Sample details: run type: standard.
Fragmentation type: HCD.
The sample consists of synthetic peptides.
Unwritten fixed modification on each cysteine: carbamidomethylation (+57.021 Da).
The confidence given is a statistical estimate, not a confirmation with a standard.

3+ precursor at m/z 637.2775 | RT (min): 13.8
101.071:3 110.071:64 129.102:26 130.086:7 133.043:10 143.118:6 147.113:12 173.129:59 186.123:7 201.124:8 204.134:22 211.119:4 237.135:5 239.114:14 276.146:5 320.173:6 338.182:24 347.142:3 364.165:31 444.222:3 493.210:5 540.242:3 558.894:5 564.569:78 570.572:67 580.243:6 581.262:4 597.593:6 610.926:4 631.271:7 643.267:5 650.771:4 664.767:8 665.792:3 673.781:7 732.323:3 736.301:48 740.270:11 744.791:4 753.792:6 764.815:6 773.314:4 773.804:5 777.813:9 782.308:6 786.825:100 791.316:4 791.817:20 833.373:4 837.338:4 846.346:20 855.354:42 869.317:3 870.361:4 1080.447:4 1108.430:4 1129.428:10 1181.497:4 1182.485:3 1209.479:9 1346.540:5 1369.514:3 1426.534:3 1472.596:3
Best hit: TVHTGERPYECSECGK
Confidence in the match: confident, 99%
Runners-up: none
Molecular formula: C77H120N24O29S2 | Theoretical neutral mass: 1908.8094 Da | Error: +0.6 ppm | Explained intensity: 73% | Order taken from the database: T1-V2, G5-E6, P8-Y9
Assigned peaks: 110.071 = imm(H), 129.102 = y1-H2O, 130.086 = y1-NH3, 133.043 = imm(C(cam)), 147.113 = y1, 173.129 = a2, 186.123 = y2-H2O, 201.124 = b2, 204.134 = y2, 211.119 = int. HT-CO, 237.135 = int. VH, 239.114 = int. HT, 320.173 = b3-H2O, 338.182 = b3, 347.142 = y3-NH3, 364.165 = y3, 444.222 = int. TGER, 493.210 = y4, 570.572 = y14^3, 580.243 = y5, 631.271 = parent-H2O^3, 643.267 = y10^2, 665.792 = b11^2, 736.301 = y12^2, 740.270 = y6, 777.813 = y13-H2O^2, 786.825 = y13^2, 846.346 = y14-H2O^2, 855.354 = y14^2, 869.317 = y7, 1129.428 = y9